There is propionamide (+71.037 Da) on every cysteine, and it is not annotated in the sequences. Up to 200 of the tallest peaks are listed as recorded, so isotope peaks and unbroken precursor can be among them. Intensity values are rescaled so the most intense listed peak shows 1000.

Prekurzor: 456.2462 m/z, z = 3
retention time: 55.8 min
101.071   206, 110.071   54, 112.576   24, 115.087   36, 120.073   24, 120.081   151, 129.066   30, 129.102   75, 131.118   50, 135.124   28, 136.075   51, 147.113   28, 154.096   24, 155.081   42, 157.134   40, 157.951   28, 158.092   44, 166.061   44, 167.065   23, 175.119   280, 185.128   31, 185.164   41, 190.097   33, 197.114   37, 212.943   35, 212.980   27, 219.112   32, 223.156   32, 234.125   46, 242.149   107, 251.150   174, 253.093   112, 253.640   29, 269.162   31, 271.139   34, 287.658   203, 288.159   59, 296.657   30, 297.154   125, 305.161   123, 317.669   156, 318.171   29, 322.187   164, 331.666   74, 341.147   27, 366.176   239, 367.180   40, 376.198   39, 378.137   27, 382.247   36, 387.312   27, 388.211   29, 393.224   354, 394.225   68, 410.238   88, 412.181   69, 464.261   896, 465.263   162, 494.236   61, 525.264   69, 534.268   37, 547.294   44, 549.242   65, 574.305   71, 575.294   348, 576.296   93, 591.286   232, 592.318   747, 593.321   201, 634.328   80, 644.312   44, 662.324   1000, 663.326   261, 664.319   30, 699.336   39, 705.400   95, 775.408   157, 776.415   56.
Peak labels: 175.12 (y1), 322.19 (y2), 393.22 (y3), 197.11 (y3++), 464.26 (y4), 592.32 (y5), 705.40 (y6), 251.15 (b2), 366.18 (b3), 534.27 (b5), 591.29 (b6), 662.32 (b7), 331.67 (b7++), 775.41 (b8), 388.21 (b8++), 158.09 (y1-NH3), 305.16 (y2-NH3), 376.20 (y3-NH3), 575.29 (y5-NH3), 644.31 (b7-H2O), 223.16 (a2), 634.33 (a7), 129.07 (internal AG), 157.13 (internal AL-CO), 185.13 (internal AL), 219.11 (internal AF), 242.15 (internal LQ), 253.09 (internal HD), 271.14 (internal QAA), 297.15 (internal PAGA), 341.15 (internal DPAG), 410.24 (internal PAGAL), 101.07 (immonium Q), 110.07 (immonium H), 120.08 (immonium F), 367.18 (b3 iso1), 394.23 (y3 iso1), 465.26 (y4 iso1), 576.30 (y5-NH3 iso1), 593.32 (y5 iso1), 663.33 (b7 iso1), 776.42 (b8 iso1)
Suggested sequence: IHDPAGALQAAFR
Certainty: high
Molecular formula: C61H95N19O17
Bonds covered: 10 of 12
From protein: TAP binding protein (TAPBP, A0AAA9SIH1)
Organism: Bos taurus
Order not fixed by the main ion series: I1-H2, P4-A5

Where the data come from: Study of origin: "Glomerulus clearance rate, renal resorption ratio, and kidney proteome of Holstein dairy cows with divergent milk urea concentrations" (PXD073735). Organism(s): Bos taurus. The sample: strain: German Holstein; material: kidney cortex and medulla; medium: total mixed ration, 15% crude protein. Peptides were produced with trypsin as the protease. The spectra were recorded on Q Exactive HF.